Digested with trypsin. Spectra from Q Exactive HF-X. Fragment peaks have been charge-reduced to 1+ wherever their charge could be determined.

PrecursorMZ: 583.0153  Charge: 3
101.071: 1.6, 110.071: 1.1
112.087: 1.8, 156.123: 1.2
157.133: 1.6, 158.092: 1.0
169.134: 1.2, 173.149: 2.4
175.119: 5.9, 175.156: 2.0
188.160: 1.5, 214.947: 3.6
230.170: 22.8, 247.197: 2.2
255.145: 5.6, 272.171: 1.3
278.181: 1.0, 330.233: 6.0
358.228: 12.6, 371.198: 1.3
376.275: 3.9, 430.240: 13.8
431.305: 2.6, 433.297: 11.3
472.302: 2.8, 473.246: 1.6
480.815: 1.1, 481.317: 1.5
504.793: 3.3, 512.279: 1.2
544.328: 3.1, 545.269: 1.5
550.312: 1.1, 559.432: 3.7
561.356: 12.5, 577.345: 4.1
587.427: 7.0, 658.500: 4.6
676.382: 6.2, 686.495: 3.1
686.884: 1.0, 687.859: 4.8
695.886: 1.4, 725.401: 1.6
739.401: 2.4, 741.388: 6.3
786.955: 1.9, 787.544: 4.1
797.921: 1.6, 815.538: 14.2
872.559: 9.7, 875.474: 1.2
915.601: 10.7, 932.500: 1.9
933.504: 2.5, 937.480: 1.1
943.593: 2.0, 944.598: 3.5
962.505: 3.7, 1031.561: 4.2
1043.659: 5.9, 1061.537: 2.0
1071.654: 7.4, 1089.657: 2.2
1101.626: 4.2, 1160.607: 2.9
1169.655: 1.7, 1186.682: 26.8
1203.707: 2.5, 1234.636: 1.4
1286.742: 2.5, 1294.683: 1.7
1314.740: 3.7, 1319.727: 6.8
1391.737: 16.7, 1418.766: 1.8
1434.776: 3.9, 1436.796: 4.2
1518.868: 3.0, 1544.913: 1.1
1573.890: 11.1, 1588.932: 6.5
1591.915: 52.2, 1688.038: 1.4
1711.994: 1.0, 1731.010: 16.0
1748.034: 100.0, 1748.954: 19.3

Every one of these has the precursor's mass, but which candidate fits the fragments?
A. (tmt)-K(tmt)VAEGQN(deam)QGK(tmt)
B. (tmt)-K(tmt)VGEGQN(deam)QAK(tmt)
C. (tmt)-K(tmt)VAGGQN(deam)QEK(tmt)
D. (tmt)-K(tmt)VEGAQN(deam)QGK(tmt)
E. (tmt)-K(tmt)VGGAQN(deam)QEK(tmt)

Option D. How many b and y ions match? 13 for A, 7 for B, 5 for C, 17 for D and 5 for E.

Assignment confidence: 0.99
Fragment assignments:
y1 +K(tmt): 376.275
y2 +G: 433.297
y3 +Q: 561.356
y4 +N(deam): 676.382
y6 +AQ: 875.474
y7 +G: 932.500
y8 +E: 1061.537
y9 +V: 1160.607
b1 +(tmt)-K(tmt): 587.427
b2 +V: 686.495
b3 +E: 815.538
b4 +G: 872.559
b5 +A: 943.593
b5++: 472.302
b6 +Q: 1071.654
b7 +N(deam): 1186.682
b8 +Q: 1314.740
y3-NH3: 544.328
b7-NH3: 1169.655
a1: 559.432
a2: 658.500
a3: 787.544
a5: 915.601
a6: 1043.659
a8: 1286.742
immonium Q: 101.071
whole tag: 230.170